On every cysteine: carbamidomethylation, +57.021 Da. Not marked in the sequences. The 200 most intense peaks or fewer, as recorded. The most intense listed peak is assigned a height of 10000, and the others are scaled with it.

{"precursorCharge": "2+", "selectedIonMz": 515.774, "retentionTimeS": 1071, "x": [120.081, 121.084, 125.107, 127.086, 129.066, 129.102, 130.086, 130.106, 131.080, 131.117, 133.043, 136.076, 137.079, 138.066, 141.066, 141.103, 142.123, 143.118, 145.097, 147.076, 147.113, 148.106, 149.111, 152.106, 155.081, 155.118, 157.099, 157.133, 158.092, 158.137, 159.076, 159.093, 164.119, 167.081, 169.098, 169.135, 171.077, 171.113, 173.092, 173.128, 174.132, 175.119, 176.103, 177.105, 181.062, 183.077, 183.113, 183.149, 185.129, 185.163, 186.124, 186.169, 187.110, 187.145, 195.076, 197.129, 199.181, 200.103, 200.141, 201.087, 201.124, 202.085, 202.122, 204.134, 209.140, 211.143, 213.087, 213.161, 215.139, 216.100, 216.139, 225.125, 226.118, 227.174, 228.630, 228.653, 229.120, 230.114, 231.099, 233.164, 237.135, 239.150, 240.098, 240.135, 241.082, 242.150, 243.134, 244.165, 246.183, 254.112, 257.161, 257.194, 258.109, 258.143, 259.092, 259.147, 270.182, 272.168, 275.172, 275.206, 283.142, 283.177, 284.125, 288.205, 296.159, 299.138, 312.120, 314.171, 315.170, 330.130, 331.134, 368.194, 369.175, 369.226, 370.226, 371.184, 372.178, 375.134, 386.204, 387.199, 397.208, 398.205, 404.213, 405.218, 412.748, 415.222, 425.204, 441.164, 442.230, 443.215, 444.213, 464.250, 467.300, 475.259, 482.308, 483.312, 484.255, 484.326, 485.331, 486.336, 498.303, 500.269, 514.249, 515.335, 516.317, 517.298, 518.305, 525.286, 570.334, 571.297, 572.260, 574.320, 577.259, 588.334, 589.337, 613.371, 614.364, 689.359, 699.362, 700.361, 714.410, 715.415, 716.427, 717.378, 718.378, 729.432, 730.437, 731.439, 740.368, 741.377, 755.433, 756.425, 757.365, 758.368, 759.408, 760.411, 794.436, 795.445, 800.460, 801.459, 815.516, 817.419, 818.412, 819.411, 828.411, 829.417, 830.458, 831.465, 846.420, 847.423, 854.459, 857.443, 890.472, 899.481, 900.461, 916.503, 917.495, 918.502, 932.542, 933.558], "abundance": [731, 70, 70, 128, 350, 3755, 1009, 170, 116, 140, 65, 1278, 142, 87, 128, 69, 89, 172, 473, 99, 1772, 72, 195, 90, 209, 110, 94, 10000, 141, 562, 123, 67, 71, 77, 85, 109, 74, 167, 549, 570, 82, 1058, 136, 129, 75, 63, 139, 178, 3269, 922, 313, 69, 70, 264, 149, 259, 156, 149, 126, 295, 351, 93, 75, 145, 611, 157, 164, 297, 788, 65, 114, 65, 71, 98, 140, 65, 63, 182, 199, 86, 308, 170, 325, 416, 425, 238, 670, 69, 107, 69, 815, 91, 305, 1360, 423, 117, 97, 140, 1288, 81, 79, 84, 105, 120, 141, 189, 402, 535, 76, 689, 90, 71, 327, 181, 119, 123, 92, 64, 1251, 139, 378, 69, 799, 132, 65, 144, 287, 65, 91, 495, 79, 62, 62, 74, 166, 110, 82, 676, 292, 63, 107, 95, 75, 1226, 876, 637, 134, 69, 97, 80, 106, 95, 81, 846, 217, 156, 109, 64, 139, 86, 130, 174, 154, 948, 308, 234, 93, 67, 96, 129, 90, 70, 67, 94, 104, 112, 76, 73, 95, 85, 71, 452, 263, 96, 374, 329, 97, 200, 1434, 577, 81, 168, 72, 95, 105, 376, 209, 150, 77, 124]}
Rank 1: ALEEAIEQK (0.99)
Modified residues: none
Calculated mass: 1029.5342 Da
Share of listed intensity explained: 59%
Protein match: Myosin-9 (MYH9, P14105)
Location: 1484-1492
Taxon: Gallus gallus
Measured neutral mass: 1029.533 Da
Stretches of unproven order: A1-L2, A5-I6
Peak assignments: [(129.102, "y(1)-18"), (130.086, "y(1)-17"), (130.106, "y(1)-18+i"), (147.113, "y(1)"), (157.133, "a(2)"), (158.137, "a(2)+i"), (173.092, "internal EA-28"), (183.077, "internal EA-18"), (185.129, "b(2)"), (201.087, "internal EA"), (215.139, "internal LE-28"), (225.125, "internal LE-18"), (230.114, "internal EQ-28"), (231.099, "internal EE-28"), (240.098, "internal EQ-18"), (241.082, "internal EE-18"), (243.134, "internal LE"), (257.161, "y(2)-18"), (258.109, "internal EQ"), (258.143, "y(2)-17"), (259.092, "internal EE"), (259.147, "y(2)-17+i"), (275.172, "y(2)"), (296.159, "b(3)-18"), (312.120, "internal EEA-18"), (314.171, "b(3)"), (330.130, "internal EEA"), (331.134, "internal EEA+i"), (372.178, "internal LEE"), (386.204, "y(3)-18"), (404.213, "y(3)"), (405.218, "y(3)+i"), (415.222, "a(4)"), (425.204, "b(4)-18"), (442.230, "internal AIEQ"), (443.215, "b(4)"), (500.269, "y(4)-17"), (588.334, "y(5)"), (589.337, "y(5)+i"), (699.362, "y(6)-18"), (700.361, "y(6)-18+i"), (717.378, "y(6)"), (718.378, "y(6)+i"), (828.411, "y(7)-18"), (829.417, "y(7)-18+i"), (846.420, "y(7)"), (847.423, "y(7)+i")]

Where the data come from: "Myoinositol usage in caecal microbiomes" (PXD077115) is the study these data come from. organism=Gallus gallus. Sample conditions: material: enrichment culture cell pellet from caecal digesta; treatment: 13C-labelled myo-inositol, 1 mM; dose: 1 mM; time: 8 hour incubation; medium: anaerobic minimal medium, 39 °C. The proteins underwent trypsin digestion. Which instrument and fragmentation? Q Exactive HF and HCD.